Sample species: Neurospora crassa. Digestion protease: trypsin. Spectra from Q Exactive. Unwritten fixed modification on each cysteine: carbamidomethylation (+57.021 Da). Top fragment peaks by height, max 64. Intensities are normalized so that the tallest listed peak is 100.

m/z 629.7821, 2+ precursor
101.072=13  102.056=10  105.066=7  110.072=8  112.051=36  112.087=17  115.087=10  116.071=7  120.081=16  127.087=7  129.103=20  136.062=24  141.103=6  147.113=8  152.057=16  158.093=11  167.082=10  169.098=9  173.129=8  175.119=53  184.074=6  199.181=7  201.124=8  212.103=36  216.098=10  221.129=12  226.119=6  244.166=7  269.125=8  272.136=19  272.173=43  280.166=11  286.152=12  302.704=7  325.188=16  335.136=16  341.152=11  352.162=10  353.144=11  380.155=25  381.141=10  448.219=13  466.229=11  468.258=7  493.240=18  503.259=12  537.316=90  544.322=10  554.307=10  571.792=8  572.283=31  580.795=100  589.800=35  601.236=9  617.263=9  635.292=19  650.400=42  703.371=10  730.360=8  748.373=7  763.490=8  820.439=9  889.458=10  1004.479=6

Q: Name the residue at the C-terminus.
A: Arginine [R].

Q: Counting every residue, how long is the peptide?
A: Its length is 9 residues.

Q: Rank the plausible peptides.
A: RDS[Phospho]FEIQQR
Posterior probability: 0.99

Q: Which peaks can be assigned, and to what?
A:
| m/z | ion |
|---|---|
| 175.119 | y1 |
| 544.322 | y4 |
| 820.439 | y6 |
| 272.136 | b2 |
| 158.093 | y1-NH3 |
| 286.152 | y2-NH3 |
| 889.458 | y7-H3PO4 |
| 1004.479 | y8-H3PO4 |
| 341.152 | b3-H3PO4 |
| 617.263 | b5-H3PO4 |
| 730.360 | b6-H3PO4 |
| 580.795 | precursor-H3PO4^2 |
| 101.072 | immonium Q |
| 102.056 | immonium E |
| 112.087 | immonium R-NH3 |
| 120.081 | immonium F |

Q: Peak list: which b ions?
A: b2.

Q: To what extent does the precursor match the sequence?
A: The error is -0.5 ppm relative to the theoretical m/z of 629.7824.

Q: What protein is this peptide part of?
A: Involucrin repeat protein (NCU02793, V5IRA6), residues 1151 to 1159.

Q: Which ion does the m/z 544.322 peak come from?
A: Ion: y4. m/z: 544.322. Corresponds to the last 4 residues (IQQR), charge 1+.